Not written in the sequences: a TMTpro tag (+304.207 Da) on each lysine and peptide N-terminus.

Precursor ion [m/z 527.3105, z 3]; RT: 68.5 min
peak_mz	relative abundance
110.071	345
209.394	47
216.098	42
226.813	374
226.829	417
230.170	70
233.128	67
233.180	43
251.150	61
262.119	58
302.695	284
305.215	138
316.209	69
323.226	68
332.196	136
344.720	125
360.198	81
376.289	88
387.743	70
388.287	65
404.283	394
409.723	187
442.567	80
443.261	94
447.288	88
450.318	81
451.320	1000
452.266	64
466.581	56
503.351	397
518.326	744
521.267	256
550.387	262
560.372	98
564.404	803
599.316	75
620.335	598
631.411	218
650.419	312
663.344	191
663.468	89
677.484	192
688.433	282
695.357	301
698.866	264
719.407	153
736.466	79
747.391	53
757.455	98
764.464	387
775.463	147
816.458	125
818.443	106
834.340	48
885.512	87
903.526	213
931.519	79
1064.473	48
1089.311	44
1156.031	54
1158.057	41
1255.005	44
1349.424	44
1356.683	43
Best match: VVFNPVVSTSAR
Estimated probability: 0.99
Calculated monoisotopic mass: 1578.9054 Da
Bond coverage: 7 of 11
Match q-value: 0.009
Protein match: Uncharacterized protein (Bd3618, Q6MHD2)
Organism: Bdellovibrio bacteriovorus
Order not shown by the fragments: S8-R12
Peak assignments: 305.215 is intact tag | 376.289 is a1 | 404.283 is b1 | 503.351 is b2 | 521.267 is y5 | 620.335 is y6 | 650.419 is b3 | 719.407 is y7 | 736.466 is a4 | 764.464 is b4 | 816.458 is y8
Probably co-isolated: VNIGSQIIK, 3+, precursor 527.34. Ions: 451.320 is y1 | 518.326 is b2 | 564.404 is y2 | 631.411 is b3 | 677.484 is y3 | 688.433 is b4 | 775.463 is b5 | 903.526 is b6

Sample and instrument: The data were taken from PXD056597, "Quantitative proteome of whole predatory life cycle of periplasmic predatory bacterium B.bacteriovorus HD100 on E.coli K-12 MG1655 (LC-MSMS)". The sample was obtained from Bdellovibrio bacteriovorus HD100. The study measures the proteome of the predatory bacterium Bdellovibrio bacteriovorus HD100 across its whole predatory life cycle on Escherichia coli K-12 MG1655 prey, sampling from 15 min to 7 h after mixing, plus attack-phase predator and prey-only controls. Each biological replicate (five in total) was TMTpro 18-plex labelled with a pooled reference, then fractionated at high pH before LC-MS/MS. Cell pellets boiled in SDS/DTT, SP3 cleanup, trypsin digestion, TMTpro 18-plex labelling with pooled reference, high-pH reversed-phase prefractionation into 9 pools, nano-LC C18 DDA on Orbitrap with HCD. Recorded for this sample: strain: HD100 and K-12 MG1655; material: cell pellet; genotype: wild type; medium: Ca/HEPES buffer. The sample was digested using trypsin. The mass spectrometer was Orbitrap Fusion Lumos.